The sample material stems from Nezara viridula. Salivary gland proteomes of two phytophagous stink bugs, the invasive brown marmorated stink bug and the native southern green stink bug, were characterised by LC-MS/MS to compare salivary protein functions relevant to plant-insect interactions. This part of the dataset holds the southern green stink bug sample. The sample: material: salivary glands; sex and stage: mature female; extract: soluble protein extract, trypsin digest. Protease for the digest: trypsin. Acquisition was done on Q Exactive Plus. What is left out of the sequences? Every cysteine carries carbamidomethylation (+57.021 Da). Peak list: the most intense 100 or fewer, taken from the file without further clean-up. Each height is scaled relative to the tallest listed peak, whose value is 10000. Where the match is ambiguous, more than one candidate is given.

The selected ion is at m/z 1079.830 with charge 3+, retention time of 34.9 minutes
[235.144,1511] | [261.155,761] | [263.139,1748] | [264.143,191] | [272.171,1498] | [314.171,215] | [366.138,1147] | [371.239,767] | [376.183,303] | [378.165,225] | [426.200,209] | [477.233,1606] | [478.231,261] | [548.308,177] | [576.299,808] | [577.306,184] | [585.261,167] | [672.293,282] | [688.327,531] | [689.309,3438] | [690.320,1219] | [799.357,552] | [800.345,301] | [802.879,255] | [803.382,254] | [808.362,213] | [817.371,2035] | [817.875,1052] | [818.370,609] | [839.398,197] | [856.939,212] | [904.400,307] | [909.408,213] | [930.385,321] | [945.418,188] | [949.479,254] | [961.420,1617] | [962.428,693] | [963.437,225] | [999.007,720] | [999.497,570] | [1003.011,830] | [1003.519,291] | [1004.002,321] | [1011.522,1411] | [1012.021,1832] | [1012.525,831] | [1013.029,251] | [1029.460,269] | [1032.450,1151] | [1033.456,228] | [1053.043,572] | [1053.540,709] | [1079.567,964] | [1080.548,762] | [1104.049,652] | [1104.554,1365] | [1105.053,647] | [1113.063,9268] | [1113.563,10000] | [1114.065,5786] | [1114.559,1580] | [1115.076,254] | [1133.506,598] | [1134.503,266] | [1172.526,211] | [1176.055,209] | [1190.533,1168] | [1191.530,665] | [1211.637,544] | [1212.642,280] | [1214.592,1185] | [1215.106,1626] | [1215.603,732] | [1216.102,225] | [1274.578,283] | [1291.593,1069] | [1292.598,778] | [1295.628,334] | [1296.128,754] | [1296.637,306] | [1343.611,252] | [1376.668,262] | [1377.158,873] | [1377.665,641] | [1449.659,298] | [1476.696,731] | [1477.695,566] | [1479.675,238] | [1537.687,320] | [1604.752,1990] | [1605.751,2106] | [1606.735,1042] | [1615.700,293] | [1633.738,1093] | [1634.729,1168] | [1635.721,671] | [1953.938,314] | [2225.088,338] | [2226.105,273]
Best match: VYVDVVFNHMSANQPSGTTGTAGSQPDTN(deam)NK (95%)
Mods: deamidation on N29; Elemental formula: C136H209N39O51S; Theoretical neutral mass: 3236.4680 Da; Explained intensity: 37%; Backbone bonds with an ion: 16 of 30; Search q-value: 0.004; Protein: Alpha-amylase (NEZAVI_LOCUS2997, A0A9P0EBX9); Taxon: Nezara viridula; Neutral mass: 3236.468 Da
Assignments: 689.309 [y6]; 1605.751 [b14 M+1]; 817.371 [y7]; 1604.752 [b14]; 263.139 [b2]; 961.420 [y9]; 477.233 [b4]; 235.144 [a2]; 1190.533 [y12]; 1634.729 [y17 M+1]; 1032.450 [y10]; 1633.738 [y17]; 1291.593 [b11]; 576.299 [b5]; 1292.598 [b11 M+1]; 261.155 [y2]; 1476.696 [b13]; 962.428 [y9 M+1]; 1635.721 [y17 M+2]; 1191.530 [y12 M+1]; 818.370 [y7 M+1]; 1133.506 [y11]; 1477.695 [b13 M+1]; 799.357 [y7-H2O]; 1537.687 [b30-NH3++]; 904.400 [y8]; 376.183 [y3]; 800.345 [y7-NH3]; 1449.659 [y15]; 1615.700 [y17-H2O]; 1274.578 [b11-NH3]; 672.293 [y6-NH3]; 1134.503 [y11 M+1]; 478.231 [b4 M+1]; 802.879 [b14++]; 803.382 [b14++ M+1]; 1479.675 [y29-NH3++]; 1033.456 [y10 M+1]; 963.437 [y9 M+2]; 378.165 [internal-YVD]; 314.171 [internal-VDV]; 808.362 [y17-H2O++]; 1172.526 [y12-H2O]; 264.143 [b2 M+1]; 577.306 [b5 M+1]; 548.308 [a5]